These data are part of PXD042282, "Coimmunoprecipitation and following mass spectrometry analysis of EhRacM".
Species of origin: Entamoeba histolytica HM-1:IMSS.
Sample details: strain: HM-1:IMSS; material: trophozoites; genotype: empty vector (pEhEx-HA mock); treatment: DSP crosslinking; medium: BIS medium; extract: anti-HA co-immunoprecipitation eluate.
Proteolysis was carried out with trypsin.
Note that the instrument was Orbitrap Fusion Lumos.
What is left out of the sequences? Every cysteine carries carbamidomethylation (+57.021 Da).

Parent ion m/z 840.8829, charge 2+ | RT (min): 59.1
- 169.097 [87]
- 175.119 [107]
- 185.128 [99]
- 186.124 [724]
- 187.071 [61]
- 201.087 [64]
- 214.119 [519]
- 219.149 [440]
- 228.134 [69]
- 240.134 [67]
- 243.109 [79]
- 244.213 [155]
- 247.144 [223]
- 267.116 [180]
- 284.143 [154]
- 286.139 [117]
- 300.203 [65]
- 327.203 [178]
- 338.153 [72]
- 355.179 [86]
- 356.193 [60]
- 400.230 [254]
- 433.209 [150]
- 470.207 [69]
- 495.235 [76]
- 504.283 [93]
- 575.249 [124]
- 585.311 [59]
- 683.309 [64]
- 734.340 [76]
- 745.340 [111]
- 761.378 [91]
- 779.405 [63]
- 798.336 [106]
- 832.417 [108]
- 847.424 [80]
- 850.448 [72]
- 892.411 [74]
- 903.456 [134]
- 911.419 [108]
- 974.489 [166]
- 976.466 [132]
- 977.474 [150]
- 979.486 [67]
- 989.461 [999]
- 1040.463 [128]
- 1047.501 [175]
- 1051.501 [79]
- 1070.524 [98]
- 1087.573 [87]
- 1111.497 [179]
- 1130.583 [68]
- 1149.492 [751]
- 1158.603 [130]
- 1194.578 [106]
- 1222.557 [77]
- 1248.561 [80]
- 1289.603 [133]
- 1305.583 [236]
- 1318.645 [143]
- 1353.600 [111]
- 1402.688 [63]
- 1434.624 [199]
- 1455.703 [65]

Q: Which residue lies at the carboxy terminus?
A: Arginine (R).

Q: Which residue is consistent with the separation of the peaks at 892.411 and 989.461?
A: Observed 97.050, residue mass 97.053, matched to proline (P).

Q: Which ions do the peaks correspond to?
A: 175.119 -> y1, 219.149 -> a2, 247.144 -> b2, 286.139 -> internal VEG, 400.230 -> y4, 433.209 -> b4, 495.235 -> y9++, 575.249 -> y10++, 585.311 -> y6, 745.340 -> y7, 892.411 -> y8, 989.461 -> y9, 1149.492 -> y10, 1248.561 -> y11, 1305.583 -> y12, 1434.624 -> y13

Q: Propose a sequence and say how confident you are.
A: FVEGVCPFCNAPGAR (confidence 99%)
Apparently also in the isolation window: NVLNQAELDEM[Oxidation]M[Oxidation]IK (2+), giving 214.119 -> b2, 327.203 -> b3, 683.309 -> y5, 798.336 -> y6, 911.419 -> y7, 1040.463 -> y8, 1111.497 -> y9, 1353.600 -> y11